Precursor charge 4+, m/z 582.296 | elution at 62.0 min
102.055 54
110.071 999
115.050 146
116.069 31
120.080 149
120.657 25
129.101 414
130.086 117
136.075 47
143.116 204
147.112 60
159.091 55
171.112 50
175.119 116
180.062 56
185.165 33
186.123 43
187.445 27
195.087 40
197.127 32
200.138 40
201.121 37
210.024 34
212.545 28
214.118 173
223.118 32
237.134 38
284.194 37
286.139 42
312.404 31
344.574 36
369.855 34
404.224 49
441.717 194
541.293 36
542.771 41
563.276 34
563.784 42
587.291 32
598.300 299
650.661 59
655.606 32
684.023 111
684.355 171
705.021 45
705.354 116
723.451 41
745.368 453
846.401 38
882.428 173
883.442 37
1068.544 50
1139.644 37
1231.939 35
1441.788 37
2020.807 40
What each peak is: [(175.119, "y1"), (404.224, "y3"), (541.293, "y4"), (598.300, "y5"), (745.368, "y6"), (882.428, "y7"), (441.717, "y7^2+"), (563.276, "y10^2+"), (684.355, "y12^2+"), (883.442, "y15^2+"), (705.021, "y18^3+"), (115.050, "b1"), (214.118, "b2"), (846.401, "b7"), (186.123, "a2"), (195.087, "int. GH"), (201.121, "int. VT"), (237.134, "int. VH"), (102.055, "immonium E"), (110.071, "immonium H"), (120.080, "immonium F")]
Candidate peptides:
1. [Carbamyl]-AVVTM[Oxidation]RELLESGVHFGHQTR, fairly confident, 85%
Formula: C99H160N32O31S; Bond coverage: 12 of 19; Protein: Small ribosomal subunit protein uS2 (rpsB, O31212); Protein positions: 2-21; Protein's organism: Streptomyces coelicolor

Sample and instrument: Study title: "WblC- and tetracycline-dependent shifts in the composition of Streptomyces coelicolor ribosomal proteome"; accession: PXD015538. Material from Streptomyces coelicolor A3(2) was analysed. The sample: strain: A3(2); material: 70S ribosome fraction; genotype: wild type; treatment: untreated. Enzyme used for proteolysis: trypsin. Fragment spectra were generated by HCD and measured on Q Exactive.